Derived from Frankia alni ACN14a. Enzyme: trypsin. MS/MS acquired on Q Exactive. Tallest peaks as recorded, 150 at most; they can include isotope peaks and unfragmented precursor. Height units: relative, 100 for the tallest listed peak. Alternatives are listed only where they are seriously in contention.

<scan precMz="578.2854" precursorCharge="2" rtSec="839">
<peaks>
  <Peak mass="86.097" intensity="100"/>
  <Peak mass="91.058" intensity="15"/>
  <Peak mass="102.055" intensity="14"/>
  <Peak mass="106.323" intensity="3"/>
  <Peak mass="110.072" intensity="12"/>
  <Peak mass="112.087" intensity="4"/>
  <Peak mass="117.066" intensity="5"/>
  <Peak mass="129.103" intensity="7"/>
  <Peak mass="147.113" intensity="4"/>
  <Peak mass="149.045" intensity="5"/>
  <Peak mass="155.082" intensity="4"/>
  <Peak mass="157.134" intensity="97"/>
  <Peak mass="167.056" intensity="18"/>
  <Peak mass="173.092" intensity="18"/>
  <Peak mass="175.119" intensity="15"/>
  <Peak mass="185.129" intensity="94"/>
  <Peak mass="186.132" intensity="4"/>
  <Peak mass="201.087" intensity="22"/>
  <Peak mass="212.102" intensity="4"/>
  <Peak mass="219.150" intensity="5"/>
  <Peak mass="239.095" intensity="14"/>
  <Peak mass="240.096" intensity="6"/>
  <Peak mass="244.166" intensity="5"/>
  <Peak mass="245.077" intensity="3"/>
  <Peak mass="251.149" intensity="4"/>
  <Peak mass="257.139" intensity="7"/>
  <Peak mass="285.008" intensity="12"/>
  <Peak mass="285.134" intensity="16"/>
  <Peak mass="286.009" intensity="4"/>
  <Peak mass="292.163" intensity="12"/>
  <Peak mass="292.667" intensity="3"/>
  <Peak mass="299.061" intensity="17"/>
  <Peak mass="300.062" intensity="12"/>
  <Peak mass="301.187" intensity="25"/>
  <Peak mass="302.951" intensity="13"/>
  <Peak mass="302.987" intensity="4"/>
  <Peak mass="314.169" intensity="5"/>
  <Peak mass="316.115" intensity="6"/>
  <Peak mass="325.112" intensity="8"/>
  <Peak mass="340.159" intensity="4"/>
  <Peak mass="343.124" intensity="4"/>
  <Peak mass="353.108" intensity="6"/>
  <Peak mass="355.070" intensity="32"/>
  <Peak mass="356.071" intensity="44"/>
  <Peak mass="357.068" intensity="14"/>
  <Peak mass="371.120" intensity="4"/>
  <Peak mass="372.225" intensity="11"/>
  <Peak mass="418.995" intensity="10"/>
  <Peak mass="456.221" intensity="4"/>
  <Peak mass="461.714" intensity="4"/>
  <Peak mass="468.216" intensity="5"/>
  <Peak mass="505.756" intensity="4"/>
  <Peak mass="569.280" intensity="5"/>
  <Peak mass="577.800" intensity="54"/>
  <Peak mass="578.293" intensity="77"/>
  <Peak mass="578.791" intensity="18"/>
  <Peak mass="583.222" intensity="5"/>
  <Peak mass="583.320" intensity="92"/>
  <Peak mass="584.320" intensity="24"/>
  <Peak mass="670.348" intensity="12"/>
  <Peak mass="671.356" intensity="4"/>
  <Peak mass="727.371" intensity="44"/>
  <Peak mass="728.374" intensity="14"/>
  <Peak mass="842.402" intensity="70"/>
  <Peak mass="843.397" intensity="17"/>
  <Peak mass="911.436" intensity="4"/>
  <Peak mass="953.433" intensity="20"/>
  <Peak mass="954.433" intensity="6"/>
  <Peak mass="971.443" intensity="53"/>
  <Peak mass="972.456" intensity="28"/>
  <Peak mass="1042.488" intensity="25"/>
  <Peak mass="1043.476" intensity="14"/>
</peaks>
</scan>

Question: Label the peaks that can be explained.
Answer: 86.097 = imm. L/I, 102.055 = imm. E, 129.103 = y1-H2O, 147.113 = y1, 155.082 = internal GP, 157.134 = a2, 173.092 = internal AE-CO, 185.129 = b2, 186.132 = b2 13C, 201.087 = internal AE, 212.102 = internal PN, 244.166 = y2, 245.077 = internal ED, 292.163 = y6^2, 292.667 = y6^2 13C, 301.187 = y3, 314.169 = b3, 316.115 = internal AED, 340.159 = internal PNAG, 372.225 = y4, 569.280 = parent-H2O^2, 583.320 = y6, 584.320 = y6 13C, 670.348 = y7, 671.356 = y7 13C, 727.371 = y8, 728.374 = y8 13C, 842.402 = y9, 953.433 = y10-H2O, 954.433 = y10-H2O 13C, 971.443 = y10, 1042.488 = y11

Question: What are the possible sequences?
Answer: LAEDGSPNAGPK
Certainty: firm

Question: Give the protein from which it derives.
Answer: DNA primase (dnaG, Q0RP59), residues 299 to 310.

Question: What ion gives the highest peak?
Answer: The m/z 86.097 peak is imm. L/I, meaning the immonium ion of leucine or isoleucine.

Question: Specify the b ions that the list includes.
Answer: b2 and b3.

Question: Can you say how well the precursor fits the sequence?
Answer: Using the theoretical m/z of 578.2857, one obtains an error of -0.4 ppm.